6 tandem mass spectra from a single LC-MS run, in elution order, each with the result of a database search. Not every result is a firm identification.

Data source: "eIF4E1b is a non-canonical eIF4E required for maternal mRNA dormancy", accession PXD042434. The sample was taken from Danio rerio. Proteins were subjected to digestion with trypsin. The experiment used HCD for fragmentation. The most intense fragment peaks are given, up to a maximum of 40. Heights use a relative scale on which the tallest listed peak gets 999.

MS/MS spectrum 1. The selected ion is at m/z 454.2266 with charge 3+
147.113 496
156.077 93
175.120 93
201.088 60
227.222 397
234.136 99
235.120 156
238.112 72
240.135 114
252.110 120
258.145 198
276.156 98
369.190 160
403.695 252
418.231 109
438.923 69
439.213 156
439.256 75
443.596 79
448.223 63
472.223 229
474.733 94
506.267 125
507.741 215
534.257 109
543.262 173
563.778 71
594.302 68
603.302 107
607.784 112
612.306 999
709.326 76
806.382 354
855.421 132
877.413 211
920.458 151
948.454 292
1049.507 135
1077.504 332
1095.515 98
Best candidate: HPDRPPQDAAEK, 0.99
Bond coverage: 9 of 11
Protein match: Death-inducer obliterator 1 (si:ch73-181d5.4, E7FB55)
Position in protein: 1127-1138
Explained peaks: 147.113 is y1 | 201.088 is int(AE) | 235.120 is b2 | 258.145 is y2-18 | 276.156 is y2 | 369.190 is int(PDR) | 418.231 is y4 | 448.223 is precursor-18^3 | 472.223 is b8^2 | 506.267 is y9^2 | 507.741 is b9^2 | 534.257 is b10-18^2 | 543.262 is b10^2 | 563.778 is y10^2 | 603.302 is b5 | 607.784 is b11^2 | 612.306 is y11^2 | 855.421 is y8

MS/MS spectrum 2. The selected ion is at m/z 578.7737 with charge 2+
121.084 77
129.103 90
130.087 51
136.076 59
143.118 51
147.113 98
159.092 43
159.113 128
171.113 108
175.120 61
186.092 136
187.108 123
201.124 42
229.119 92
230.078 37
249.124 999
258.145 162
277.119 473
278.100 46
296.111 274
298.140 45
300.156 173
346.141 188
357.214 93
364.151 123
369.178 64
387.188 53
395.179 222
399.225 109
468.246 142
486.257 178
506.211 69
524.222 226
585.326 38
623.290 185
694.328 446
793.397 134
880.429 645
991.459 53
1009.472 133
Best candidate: FESVAVEVC[+45.9877]K, 0.90
Protein match: Golgi apparatus protein 1 (glg1a, A0A8M1PU45)
Position in protein: 137-146
Explained peaks: 129.103 is y1-18 | 130.087 is y1-17 | 143.118 is int(VA-28) | 147.113 is y1 | 159.113 is int(SV-28) | 171.113 is int(VA) | 187.108 is int(SV) | 201.124 is int(VE-28) | 229.119 is int(VE) | 249.124 is a2 | 258.145 is int(SVA) | 277.119 is b2 | 278.100 is y2-18 | 296.111 is y2 | 300.156 is int(AVE) | 346.141 is b3-18 | 357.214 is int(SVAV) | 364.151 is b3 | 387.188 is int(ESVA) | 395.179 is y3 | 399.225 is int(VAVE) | 506.211 is y4-18 | 524.222 is y4 | 623.290 is y5 | 694.328 is y6 | 793.397 is y7 | 880.429 is y8 | 991.459 is y9-18 | 1009.472 is y9

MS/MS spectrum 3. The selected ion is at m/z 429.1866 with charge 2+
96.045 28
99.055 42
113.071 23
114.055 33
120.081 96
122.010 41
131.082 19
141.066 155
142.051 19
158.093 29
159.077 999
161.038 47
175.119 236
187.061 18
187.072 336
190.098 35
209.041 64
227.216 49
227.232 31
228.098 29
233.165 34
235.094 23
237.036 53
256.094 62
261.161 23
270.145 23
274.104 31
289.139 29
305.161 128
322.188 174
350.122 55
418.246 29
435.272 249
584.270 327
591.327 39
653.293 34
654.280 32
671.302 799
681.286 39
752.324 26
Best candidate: DASC[+45.9877]LFR, 0.90
Protein match: Bifunctional UDP-N-acetylglucosamine transferase and deubiquitinase ALG13 isoform X1 (alg13, A0AC58I980)
Position in protein: 29-35
Explained peaks: 120.081 is immonium F | 158.093 is y1-17 | 159.077 is a2 | 175.119 is y1 | 187.072 is b2 | 209.041 is int(SC[+45.9877]-28) | 233.165 is int(LF-28) | 237.036 is int(SC[+45.9877]) | 256.094 is b3-18 | 261.161 is int(LF) | 274.104 is b3 | 305.161 is y2-17 | 322.188 is y2 | 350.122 is int(SC[+45.9877]L) | 418.246 is y3-17 | 435.272 is y3 | 584.270 is y4 | 653.293 is y5-18 | 654.280 is y5-17 | 671.302 is y5

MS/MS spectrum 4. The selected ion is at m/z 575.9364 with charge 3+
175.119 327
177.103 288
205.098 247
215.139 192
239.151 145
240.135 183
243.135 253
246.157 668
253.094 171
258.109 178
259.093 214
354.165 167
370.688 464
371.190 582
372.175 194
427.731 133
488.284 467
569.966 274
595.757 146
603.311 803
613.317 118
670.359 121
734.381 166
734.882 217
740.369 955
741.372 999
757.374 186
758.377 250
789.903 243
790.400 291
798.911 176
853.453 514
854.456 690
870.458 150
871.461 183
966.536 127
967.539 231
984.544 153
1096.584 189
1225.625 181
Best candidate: GFAFITFDDHDAVDR, 0.60 or anything else, 0.40
Explained peaks: 175.119 is y1 | 177.103 is a2 | 205.098 is b2 | 595.757 is y10^2
Probable co-eluting peptide: KQELEEILHDLEAR [z=3] - 246.157 is y2 | 488.284 is y4 | 603.311 is y5 | 740.369 is y6 | 757.374 is b6 | 853.453 is y7 | 870.458 is b7 | 966.536 is y8

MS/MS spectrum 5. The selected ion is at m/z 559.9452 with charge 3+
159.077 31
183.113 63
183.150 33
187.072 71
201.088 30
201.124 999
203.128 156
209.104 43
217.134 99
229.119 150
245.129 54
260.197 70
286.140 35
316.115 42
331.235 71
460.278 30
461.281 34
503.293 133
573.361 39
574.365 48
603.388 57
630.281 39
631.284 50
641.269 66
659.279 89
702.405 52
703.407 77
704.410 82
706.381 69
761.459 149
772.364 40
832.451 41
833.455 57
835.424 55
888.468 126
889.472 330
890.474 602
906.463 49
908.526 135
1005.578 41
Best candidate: AHYESALAEMESVLK, 0.90
Bond coverage: 6 of 14
Protein match: Cytochrome P450 20A1 (cyp20a1, F1QHW0)
Position in protein: 223-237
Explained peaks: 209.104 is b2 | 260.197 is y2 | 631.284 is a6 | 641.269 is b6-18 | 659.279 is b6 | 706.381 is y6 | 772.364 is b7 | 835.424 is y7 | 906.463 is y8
Probable co-eluting peptide: IPFSAPFLVK [z=2] - 603.388 is y5 | 761.459 is y7 | 908.526 is y8 | 1005.578 is y9

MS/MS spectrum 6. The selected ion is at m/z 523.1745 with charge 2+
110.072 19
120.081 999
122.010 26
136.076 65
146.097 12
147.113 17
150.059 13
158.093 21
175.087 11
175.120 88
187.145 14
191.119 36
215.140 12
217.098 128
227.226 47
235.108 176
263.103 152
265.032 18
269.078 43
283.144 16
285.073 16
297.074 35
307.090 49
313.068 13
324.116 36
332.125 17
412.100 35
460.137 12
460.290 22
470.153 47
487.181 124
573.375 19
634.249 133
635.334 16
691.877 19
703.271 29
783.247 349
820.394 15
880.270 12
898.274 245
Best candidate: FDC[+45.9877]FYC[+45.9877]R, 0.90
Protein match: Four and a half LIM domains protein 1a isoform X1 (fhl1a, A0AC58H5X7)
Position in protein: 46-52
Explained peaks: 120.081 is immonium F | 136.076 is immonium Y | 158.093 is y1-17 | 175.120 is y1 | 235.108 is a2 | 263.103 is b2 | 265.032 is int(DC[+45.9877]) | 269.078 is int(C[+45.9877]F-28) | 285.073 is int(YC[+45.9877]-28) | 297.074 is int(C[+45.9877]F) | 307.090 is y2-17 | 313.068 is int(YC[+45.9877]) | 324.116 is y2 | 412.100 is b3 | 460.137 is int(C[+45.9877]FY) | 470.153 is y3-17 | 487.181 is y3 | 634.249 is y4 | 783.247 is y5 | 880.270 is y6-18 | 898.274 is y6